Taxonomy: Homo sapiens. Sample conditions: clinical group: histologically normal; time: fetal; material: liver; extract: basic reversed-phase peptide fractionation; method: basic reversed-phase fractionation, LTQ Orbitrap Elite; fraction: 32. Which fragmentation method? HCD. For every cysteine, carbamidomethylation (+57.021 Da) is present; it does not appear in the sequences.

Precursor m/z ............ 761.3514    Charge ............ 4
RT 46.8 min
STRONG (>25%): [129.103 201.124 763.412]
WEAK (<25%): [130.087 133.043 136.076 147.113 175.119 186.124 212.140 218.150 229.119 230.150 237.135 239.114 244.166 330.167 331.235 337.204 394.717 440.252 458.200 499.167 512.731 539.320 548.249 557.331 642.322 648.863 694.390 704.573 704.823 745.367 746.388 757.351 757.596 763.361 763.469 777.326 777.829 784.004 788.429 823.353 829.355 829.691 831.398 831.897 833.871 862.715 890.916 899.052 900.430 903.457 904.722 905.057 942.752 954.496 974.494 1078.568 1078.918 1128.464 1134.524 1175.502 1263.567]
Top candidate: DLTKVHTECCHGDLLECADDRADLAK (very strong, 99%)
Modified residues: only the fixed ones
Molecular formula: C123H200N38O46S3
Calculated monoisotopic mass: 3041.3641 Da
Precursor error: +4.1 ppm
Explained intensity: 52%
Organism: Homo sapiens
Neutral mass: 3041.376 Da
Order not fixed by the main ion series: D1-L2, K4-V5, T7-H11, G12-D13, R21-D23
Fragment matches: 129.103 [y1-H2O+], 201.124 [a2+], 147.113 [y1+], 130.087 [y1-NH3+], 229.119 [b2+], 829.691 [y21+++ iso1], 218.150 [y2+], 394.717 [y7++], 331.235 [y3+], 557.331 [b5+], 905.057 [b23+++ iso1], 829.355 [y21+++], 777.829 [b13++ iso1], 330.167 [b3+], 831.897 [y15++ iso1], 777.326 [b13++], 539.320 [b5-H2O+], 831.398 [y15++], 1134.524 [y10+], 1263.567 [y11+], 904.722 [b23+++], 833.871 [b14++], 133.043 [immonium C(cam)], 458.200 [internal ADDR], 788.429 [y7+], 694.390 [b6+], 337.204 [y6++], 974.494 [y9+], 890.916 [y16-H2O++], 903.457 [y8+], 745.367 [y13++], 440.252 [b4-H2O+]